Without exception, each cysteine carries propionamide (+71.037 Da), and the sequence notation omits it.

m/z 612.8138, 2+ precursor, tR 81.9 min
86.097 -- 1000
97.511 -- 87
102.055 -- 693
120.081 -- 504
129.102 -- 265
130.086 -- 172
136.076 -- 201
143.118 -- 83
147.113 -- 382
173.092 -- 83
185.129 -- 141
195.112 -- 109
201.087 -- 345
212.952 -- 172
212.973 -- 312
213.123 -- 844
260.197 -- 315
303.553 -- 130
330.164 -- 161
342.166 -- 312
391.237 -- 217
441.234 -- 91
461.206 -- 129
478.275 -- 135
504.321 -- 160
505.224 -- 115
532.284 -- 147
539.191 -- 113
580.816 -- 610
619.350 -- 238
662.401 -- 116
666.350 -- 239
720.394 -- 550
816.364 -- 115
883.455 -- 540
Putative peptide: [Formyl]-LAEYTDLMLK, 90%
Modified residues: formylation on the N-terminus | Theoretical neutral mass: 1223.6108 Da | Share of listed intensity explained: 71% | Bonds covered: 8 of 9 | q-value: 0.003
Fragment ions:
imm(L/I) 86.097
imm(E) 102.055
y1-H2O 129.102
y1-NH3 130.086
imm(Y) 136.076
y1 147.113
internal-AE-CO 173.092
a2 185.129
b2-H2O 195.112
internal-AE 201.087
b2 213.123
y2 260.197
internal-TDL 330.164
b3 342.166
y3 391.237
internal-TDLM 461.206
y4 504.321
b4 505.224
y5 619.350
y6 720.394
y7 883.455

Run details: The specimen is from Bos taurus. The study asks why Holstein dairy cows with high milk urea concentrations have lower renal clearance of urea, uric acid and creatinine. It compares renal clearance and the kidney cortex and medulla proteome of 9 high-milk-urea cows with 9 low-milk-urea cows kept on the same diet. Sample conditions: strain: German Holstein; material: kidney cortex and medulla; medium: total mixed ration, 15% crude protein. The digest was prepared with trypsin. The instrument was Q Exactive HF.